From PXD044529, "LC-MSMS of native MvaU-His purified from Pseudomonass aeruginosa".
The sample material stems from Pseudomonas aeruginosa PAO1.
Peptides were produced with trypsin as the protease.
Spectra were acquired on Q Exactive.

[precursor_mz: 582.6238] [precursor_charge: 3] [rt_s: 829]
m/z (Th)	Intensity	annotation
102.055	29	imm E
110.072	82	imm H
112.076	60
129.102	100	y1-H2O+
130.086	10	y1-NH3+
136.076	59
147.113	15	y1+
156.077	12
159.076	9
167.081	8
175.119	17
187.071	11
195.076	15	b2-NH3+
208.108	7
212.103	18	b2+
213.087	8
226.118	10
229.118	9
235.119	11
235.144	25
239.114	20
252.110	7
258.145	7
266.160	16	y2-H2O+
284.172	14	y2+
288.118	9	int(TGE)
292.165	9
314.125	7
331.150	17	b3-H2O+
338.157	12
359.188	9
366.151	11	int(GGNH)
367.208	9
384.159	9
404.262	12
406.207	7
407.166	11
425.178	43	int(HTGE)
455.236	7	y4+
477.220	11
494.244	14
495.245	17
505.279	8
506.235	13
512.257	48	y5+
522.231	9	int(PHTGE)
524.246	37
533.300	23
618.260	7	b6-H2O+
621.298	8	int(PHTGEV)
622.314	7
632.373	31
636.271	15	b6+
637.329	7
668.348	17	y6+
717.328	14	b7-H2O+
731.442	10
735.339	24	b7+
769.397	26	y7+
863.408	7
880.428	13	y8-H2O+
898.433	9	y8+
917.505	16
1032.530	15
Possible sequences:
1. NPHTGEVIETK(+27.99)GGNHK (prob. 0.85)
2. anything else (prob. 0.15)
Calculated monoisotopic mass: 1744.8493 Da
Mass error: +0.2 ppm
Matched intensity: 50%
Bonds covered: 10 of 15
Source protein: MvaT (mvaT, Q9HW86)
Position in protein: 87-102
Protein's organism: Pseudomonas aeruginosa